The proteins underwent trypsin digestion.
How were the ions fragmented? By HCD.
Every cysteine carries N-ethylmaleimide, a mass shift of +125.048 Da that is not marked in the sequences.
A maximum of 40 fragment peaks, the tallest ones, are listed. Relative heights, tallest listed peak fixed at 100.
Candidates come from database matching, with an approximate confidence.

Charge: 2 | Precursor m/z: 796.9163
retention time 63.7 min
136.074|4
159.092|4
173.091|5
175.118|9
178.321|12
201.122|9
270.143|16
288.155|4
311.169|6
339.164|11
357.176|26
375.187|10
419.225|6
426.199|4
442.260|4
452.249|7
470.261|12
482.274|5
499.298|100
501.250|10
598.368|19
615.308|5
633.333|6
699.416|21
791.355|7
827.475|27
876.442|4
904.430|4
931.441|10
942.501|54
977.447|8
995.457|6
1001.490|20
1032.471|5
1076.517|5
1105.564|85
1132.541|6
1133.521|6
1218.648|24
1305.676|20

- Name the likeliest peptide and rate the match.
  #1 SSLSLYDQTVPNLR 0.99

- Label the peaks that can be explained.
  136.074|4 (imm. Y)
159.092|4 (?)
173.091|5 (?)
175.118|9 (y1)
178.321|12 (?)
201.122|9 (internal-SL)
270.143|16 (b3-H2O)
288.155|4 (b3)
311.169|6 (internal-VPN)
339.164|11 (?)
357.176|26 (b4-H2O)
375.187|10 (b4)
419.225|6 (?)
426.199|4 (?)
442.260|4 (?)
452.249|7 (?)
470.261|12 (b5-H2O)
482.274|5 (y4-NH3)
499.298|100 (y4)
501.250|10 (?)
598.368|19 (y5)
615.308|5 (?)
633.333|6 (?)
699.416|21 (y6)
791.355|7 (?)
827.475|27 (y7)
876.442|4 (?)
904.430|4 (?)
931.441|10 (?)
942.501|54 (y8)
977.447|8 (?)
995.457|6 (?)
1001.490|20 (?)
1032.471|5 (?)
1076.517|5 (b10-H2O)
1105.564|85 (y9)
1132.541|6 (?)
1133.521|6 (?)
1218.648|24 (y10)
1305.676|20 (y11)

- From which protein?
  Succinate--CoA ligase [ADP-forming] subunit alpha, mitochondrial (AAT19DRAFT_16144, A0A2T0A5U1, Rhodotorula toruloides), residues 27 to 40; it is shared, with other genes numbering 1.

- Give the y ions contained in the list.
  y1, y4, y5, y6, y7, y8, y9, y10 and y11.

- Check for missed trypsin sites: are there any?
  No, none.